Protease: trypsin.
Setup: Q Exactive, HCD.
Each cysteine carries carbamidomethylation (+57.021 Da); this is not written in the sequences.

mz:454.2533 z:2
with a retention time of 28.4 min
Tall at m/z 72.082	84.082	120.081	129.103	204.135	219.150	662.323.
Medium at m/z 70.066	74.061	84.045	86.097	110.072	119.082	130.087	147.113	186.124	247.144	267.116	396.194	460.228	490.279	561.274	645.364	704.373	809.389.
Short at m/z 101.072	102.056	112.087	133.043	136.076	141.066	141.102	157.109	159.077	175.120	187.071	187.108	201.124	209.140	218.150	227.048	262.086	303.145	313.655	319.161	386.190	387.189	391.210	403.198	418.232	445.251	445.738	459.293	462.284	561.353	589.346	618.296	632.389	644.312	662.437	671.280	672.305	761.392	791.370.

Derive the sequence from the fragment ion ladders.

Precursor neutral mass is 906.492 Da (m/z 454.2533, charge state 2+).

For the y series, read from the C-terminus and start from water plus a proton (19.018):
y1 147.113: +128.095 = K
y2 204.135: +57.022 = G
y3 319.161: +115.026 = D
y4 418.232: +99.071 = V
From the final y ion to the whole peptide (MH+): 489.27 = a stretch of undetermined residues

The b-ion series, read from the N-terminus, with a start of 1.007 (one proton):
b ion 391.210: +390.203 = a stretch of undetermined residues
b ion 490.279: +99.069 = V
b ion 589.346: +99.067 = V
b ion 704.373: +115.027 = D
b ion 761.392: +57.019 = G
(MH+ - H2O) less the final b ion: 128.10 = K

Partial sequence: <390.203>VVDGK.

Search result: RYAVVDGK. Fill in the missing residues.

RYA accounts for the 390.203 gap (calc. 390.202).
Its calculated mass is 906.492 Da, and the precursor gives 906.492.

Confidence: 90%
Ion assignments:
ion	m/z
imm(V)	72.082
imm(K-NH3)	84.082
imm(R-NH3)	112.087
y1-H2O	129.103
y1-NH3	130.087
imm(Y)	136.076
y1	147.113
y2-H2O	186.124
y2-NH3	187.108
y2	204.135
b2-NH3	303.145
y3	319.161
b3	391.210
y4	418.232
parent-H2O(2+)	445.251
parent-NH3(2+)	445.738
a4	462.284
b4	490.279
a5	561.353
b5	589.346
b6	704.373
b7	761.392